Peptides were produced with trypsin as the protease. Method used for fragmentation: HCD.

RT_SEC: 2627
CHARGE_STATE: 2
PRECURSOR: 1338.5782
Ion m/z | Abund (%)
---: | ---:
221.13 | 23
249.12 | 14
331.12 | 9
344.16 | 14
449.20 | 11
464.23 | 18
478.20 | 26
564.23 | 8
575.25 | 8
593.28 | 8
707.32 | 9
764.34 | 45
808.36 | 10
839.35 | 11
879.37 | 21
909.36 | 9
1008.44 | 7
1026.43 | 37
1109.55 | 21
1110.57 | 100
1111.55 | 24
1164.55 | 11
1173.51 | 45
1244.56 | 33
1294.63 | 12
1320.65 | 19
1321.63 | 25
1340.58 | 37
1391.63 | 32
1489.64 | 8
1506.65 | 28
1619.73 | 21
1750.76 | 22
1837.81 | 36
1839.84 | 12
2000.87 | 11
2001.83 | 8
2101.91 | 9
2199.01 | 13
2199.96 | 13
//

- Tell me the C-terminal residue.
  Lysine, K.

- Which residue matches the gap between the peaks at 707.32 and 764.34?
  The spacing comes out at 57.02. That corresponds to glycine (G), residue mass 57.02.

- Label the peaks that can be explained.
  221.13 -> a2, 249.12 -> b2, 331.12 -> internal-TND, 464.23 -> y4, 478.20 -> b4, 575.25 -> b5, 593.28 -> y5, 707.32 -> y6, 764.34 -> y7, 839.35 -> b7, 879.37 -> y8, 909.36 -> b8-NH3, 1008.44 -> y9-H2O, 1026.43 -> y9, 1173.51 -> y10, 1244.56 -> y11, 1391.63 -> y12, 1506.65 -> y13, 1619.73 -> y14, 1750.76 -> y15, 1837.81 -> y16, 2000.87 -> y17, 2101.91 -> y18

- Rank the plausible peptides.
    FTNDPTYSMLDFAFFDGNETTDK (high)

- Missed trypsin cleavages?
  No site was missed.

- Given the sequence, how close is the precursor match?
  From the calculated m/z, 1338.5760, an error of +1.7 ppm follows.

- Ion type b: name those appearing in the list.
  b2, b4, b5 and b7.